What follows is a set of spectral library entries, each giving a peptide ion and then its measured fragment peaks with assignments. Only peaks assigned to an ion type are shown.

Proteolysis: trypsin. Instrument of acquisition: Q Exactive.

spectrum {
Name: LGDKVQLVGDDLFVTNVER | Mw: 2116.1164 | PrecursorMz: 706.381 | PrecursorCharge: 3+
175.118: 293 (y1)
201.122: 148 (VT internal)
229.117: 50 (DL internal)
286.137: 174 (b3)
288.081: 109 (GDD internal)
517.269: 167 (y4)
618.317: 1000 (y5)
641.359: 254 (b6)
717.385: 972 (y6)
754.443: 310 (b7)
853.508: 196 (b8)
864.454: 748 (y7)
977.533: 148 (y8)
1140.584: 98 (b11)
1264.607: 332 (y11)
}
Posterior probability: 0.99

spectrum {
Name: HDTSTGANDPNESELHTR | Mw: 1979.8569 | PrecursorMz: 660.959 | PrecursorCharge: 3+
175.119: 335 (y1)
212.102: 121 (PN internal)
253.092: 299 (b2)
276.166: 123 (y2)
526.309: 142 (y4)
533.252: 50 (y9-NH3++)
541.764: 1000 (y9++)
599.241: 125 (b6)
670.276: 194 (b7)
742.386: 345 (y6)
871.420: 302 (y7)
899.348: 588 (b9)
985.469: 136 (y8)
1082.522: 498 (y9)
}
Posterior probability: 0.99

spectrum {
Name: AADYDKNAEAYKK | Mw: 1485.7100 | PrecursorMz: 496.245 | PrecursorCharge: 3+
143.081: 416 (b2)
147.113: 264 (y1)
244.129: 29 (DK internal)
258.108: 146 (b3)
275.207: 147 (y2)
438.271: 65 (y3)
476.267: 115 (y8++)
509.307: 277 (y4)
533.778: 241 (y9++)
615.310: 403 (y10++)
638.347: 31 (y5)
664.316: 131 (y11-NH3++)
672.824: 1000 (y11++)
708.345: 307 (y12++)
708.845: 328 (y12++ isotope)
823.427: 252 (y7)
}
Posterior probability: 0.99

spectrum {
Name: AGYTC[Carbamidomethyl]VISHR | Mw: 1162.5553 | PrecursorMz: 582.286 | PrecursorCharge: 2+
175.118: 277 (y1)
262.084: 104 (TC[Carbamidomethyl] internal)
265.116: 68 (YT internal)
292.127: 120 (b3)
312.175: 67 (y2)
375.166: 133 (b4-H2O)
386.198: 143 (y6++)
393.175: 122 (b4)
399.207: 762 (y3)
436.722: 335 (y7++)
518.253: 107 (y8++)
546.764: 162 (y9++)
573.276: 82 (p-H2O++)
611.360: 730 (y5)
771.389: 1000 (y6)
872.435: 759 (y7)
}
Posterior probability: 0.98